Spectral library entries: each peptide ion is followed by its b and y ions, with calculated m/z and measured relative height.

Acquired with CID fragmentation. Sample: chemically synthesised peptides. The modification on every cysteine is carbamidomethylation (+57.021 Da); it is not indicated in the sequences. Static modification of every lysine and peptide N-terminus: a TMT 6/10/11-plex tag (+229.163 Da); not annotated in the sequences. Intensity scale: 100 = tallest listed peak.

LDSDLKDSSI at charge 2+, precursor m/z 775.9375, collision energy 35
343.254 6 b1
458.281 31 b2
545.313 3 b3
565.845 13 b6 2+
623.358 100 b7 2+
660.340 48 b4
666.874 11 b8 2+
710.390 36 b9 2+
778.451 2 y5
891.535 37 y6
1006.562 3 y7
1093.594 27 y8
1208.621 10 y9

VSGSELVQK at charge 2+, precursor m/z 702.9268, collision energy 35
329.239 34 b1
376.276 36 y1
416.271 16 b2
473.292 9 b3
504.334 51 y2
560.324 12 b4
603.403 37 y3
689.367 46 b5
716.487 34 y4
802.451 50 b6
845.529 12 y5
901.519 55 b7
932.561 13 y6
989.583 27 y7
1029.578 33 b8
1076.615 100 y8

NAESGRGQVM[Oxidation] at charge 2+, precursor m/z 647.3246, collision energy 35
515.267 14 b8 2+
544.293 29 b3
564.802 100 b9 2+
606.303 14 y5
750.356 14 y7

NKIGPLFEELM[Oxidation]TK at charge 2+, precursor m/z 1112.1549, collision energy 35
477.323 33 y2
701.471 67 b2
814.555 100 b3
871.577 33 b4
1357.824 33 b8
1409.755 67 y10
1486.867 33 b9
1599.951 33 b10

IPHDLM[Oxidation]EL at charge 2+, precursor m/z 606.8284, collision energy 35
261.145 2 y2
343.254 13 b1
346.700 12 b4 2+
403.242 17 b5 2+
408.180 8 y3
435.705 1 y7 2+
476.760 63 b6 2+
521.264 3 y4
541.281 100 b7 2+
577.366 12 b3
636.291 1 y5
692.393 12 b4
805.477 18 b5
870.403 14 y7
952.512 3 b6

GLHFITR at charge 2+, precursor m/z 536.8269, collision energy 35
175.119 51 y1
268.663 4 y4 2+
276.167 16 y2
287.192 33 b1
337.193 4 y5 2+
342.705 88 b4 2+
389.251 14 y3
393.735 2 y6 2+
399.247 31 b5 2+
400.276 100 b2
449.771 30 b6 2+
673.378 41 y5
684.403 70 b4
786.462 15 y6
797.487 70 b5
898.535 44 b6

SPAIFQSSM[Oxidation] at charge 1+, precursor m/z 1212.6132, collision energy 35
414.255 1 b2
468.176 2 y4
485.292 27 b3
598.376 66 b4
615.244 8 y5
728.328 2 y6
745.445 67 b5
873.503 100 b6
896.418 75 y8
960.535 69 b7
1047.567 86 b8